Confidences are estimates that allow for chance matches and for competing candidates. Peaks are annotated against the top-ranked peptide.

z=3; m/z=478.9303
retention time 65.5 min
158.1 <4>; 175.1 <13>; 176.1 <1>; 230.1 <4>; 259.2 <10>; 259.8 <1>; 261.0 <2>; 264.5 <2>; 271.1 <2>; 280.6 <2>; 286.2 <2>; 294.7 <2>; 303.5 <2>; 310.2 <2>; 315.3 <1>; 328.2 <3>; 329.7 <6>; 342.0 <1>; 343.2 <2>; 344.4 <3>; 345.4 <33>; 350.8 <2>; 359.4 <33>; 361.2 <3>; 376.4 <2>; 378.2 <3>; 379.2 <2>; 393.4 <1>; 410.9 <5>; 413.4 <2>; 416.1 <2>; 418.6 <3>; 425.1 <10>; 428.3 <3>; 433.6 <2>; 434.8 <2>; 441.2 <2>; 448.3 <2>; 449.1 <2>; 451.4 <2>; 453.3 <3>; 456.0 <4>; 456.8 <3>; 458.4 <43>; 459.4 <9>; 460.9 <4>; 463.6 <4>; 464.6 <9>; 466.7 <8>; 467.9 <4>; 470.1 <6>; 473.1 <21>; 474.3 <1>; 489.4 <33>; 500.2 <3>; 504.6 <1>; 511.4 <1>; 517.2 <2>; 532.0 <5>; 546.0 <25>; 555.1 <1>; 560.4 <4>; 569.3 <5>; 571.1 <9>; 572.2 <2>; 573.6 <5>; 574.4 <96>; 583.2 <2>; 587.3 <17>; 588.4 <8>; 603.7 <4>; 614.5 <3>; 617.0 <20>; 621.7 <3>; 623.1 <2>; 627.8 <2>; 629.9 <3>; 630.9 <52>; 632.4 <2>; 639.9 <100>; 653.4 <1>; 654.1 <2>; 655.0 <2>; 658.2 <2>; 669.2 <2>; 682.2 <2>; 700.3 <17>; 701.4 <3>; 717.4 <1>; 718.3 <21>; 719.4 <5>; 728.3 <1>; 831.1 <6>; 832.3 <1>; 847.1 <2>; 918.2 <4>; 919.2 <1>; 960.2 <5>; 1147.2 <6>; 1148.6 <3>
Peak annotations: y1 +R 175.1; y3 +GL 345.4; y4 +L 458.4; y5 +E 587.3; y6 +M 718.3; b1 +[+229.1629]-M 361.2; b2++ +R 259.2; b5++ +AEM 425.1; b7++ +EL 546.0; b8++ +G 574.4; b9++ +L 630.9; y1-NH3 158.1; y3-NH3 328.2; a3 560.4; b6++ or a2 489.4; b4-NH3 or y6-H2O 700.3; prec-H2O+++ 473.1; y4 isotope 459.4; y6 isotope 719.4
Matches: {"[+229.1629]-MRAEMELGLR": "near certain"}
Mods: a TMT 6/10/11-plex tag on the N-terminus | Elemental formula: C57[13C]4H108N17[15N]O17S2 | Error: +0.3 ppm | Bond coverage: 8 of 9 | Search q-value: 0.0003 | Protein: Hexokinase-1 (HK1, P19367) | Order not fixed by the main ion series: A3-E4

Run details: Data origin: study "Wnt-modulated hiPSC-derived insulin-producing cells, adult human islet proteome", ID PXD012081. The sample derives from Homo sapiens. Sample details: run type: fraction series; material: hiPSC-derived pancreatic endocrine cells and adult pancreatic islets (mixed in TMT pool); extract: basic pH reversed-phase peptide fraction. Protease for the digest: trypsin. Spectra were acquired by CID fragmentation; the instrument was Orbitrap Fusion. Fragments were measured at unit resolution, so match them within 0.5 m/z.